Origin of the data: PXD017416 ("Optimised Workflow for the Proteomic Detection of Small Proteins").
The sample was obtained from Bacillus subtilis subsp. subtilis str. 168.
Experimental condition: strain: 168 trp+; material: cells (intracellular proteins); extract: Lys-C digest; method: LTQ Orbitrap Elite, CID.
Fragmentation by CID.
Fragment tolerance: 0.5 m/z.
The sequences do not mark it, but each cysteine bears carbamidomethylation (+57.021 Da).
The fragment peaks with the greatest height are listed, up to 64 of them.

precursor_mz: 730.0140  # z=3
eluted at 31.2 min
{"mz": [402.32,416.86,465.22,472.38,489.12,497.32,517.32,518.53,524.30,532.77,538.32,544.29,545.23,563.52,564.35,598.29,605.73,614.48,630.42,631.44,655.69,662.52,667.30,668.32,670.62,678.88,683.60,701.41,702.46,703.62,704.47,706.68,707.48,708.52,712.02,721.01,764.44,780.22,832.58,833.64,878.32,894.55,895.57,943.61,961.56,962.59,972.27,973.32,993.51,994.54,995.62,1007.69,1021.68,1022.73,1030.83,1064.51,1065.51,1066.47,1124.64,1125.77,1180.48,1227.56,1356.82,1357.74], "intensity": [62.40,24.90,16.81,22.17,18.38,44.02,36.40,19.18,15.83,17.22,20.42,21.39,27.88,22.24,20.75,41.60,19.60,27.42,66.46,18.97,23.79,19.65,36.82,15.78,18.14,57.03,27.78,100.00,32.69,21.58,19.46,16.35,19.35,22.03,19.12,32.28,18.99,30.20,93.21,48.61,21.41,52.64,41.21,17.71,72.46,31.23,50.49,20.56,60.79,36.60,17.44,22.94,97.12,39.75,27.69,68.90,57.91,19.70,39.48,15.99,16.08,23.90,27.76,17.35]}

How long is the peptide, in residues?
It contains 18 residues.

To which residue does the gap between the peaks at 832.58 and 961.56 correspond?
The two peaks differ by 128.98; this matches glutamate (E), residue mass 129.04.

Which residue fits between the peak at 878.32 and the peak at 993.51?
With a residue mass of 115.03, aspartate (D) matches the gap of 115.19.

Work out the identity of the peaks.
402.32 y3 | 517.32 y4 | 630.42 y5 | 701.41 y6 | 832.58 y7 | 416.86 y7++ | 961.56 y8 | 1124.64 y9 | 598.29 y10++ | 544.29 b4 | 707.48 b5 | 764.44 b6 | 878.32 b7 | 993.51 b8 | 497.32 b8++ | 1064.51 b9 | 532.77 b9++ | 1227.56 b10 | 614.48 b10++ | 678.88 b11++ | 780.22 b13++ | 972.27 b16++ | 1021.68 b17++ | 943.61 y8-H2O | 1007.69 y17-H2O++ | 631.44 y5 13C | 702.46 y6 13C | 833.64 y7 13C | 962.59 y8 13C | 994.54 b8 13C | 1065.51 b9 13C | 1125.77 y9 13C

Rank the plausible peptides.
#1 RCLNYGNDAYEMALDRVK | very high